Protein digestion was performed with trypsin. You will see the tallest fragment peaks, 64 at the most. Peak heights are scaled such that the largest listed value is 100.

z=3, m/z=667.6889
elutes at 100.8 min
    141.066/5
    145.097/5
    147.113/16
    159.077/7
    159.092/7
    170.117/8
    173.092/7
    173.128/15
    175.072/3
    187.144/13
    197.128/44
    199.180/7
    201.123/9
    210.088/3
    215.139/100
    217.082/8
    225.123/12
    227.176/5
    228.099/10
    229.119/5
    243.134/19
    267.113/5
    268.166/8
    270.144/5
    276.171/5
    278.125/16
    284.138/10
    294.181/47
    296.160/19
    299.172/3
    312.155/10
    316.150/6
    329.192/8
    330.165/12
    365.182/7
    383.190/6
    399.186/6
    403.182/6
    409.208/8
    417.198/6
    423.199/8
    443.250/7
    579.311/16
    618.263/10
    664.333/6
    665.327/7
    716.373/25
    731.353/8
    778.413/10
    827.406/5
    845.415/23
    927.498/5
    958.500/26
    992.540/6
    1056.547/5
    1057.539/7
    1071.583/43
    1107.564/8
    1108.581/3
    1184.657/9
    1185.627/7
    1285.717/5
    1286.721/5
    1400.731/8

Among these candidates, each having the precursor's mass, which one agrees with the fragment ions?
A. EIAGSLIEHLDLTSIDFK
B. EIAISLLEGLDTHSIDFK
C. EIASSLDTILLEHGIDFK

C fits best. Ion matches (b and y): 4 for A, 4 for B and 12 for C.

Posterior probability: 0.99
Peak identities:
int(AS-H2O)	141.066
y1	147.113
int(AS)	159.077
int(SL-CO)	173.128
int(SS)	175.072
int(IL-CO)	199.180
int(SL)	201.123
a2	215.139
int(DT)	217.082
b2-H2O	225.123
int(IL)	227.176
int(LD)	229.119
b2	243.134
y2-H2O	276.171
y2	294.181
b3-H2O	296.160
int(LDT-H2O)	312.155
int(SLD)	316.150
int(LDT)	330.165
b4-H2O	383.190
int(SSLD)	403.182
y3	409.208
int(SLDT)	417.198
int(HGID)	423.199
int(LDTI)	443.250
y5	579.311
y6	716.373
y7-H2O	827.406
y7	845.415
y17-H2O(2+)	927.498
y8	958.500
y9	1071.583
y10	1184.657
y11	1285.717
y11 iso1	1286.721
y12	1400.731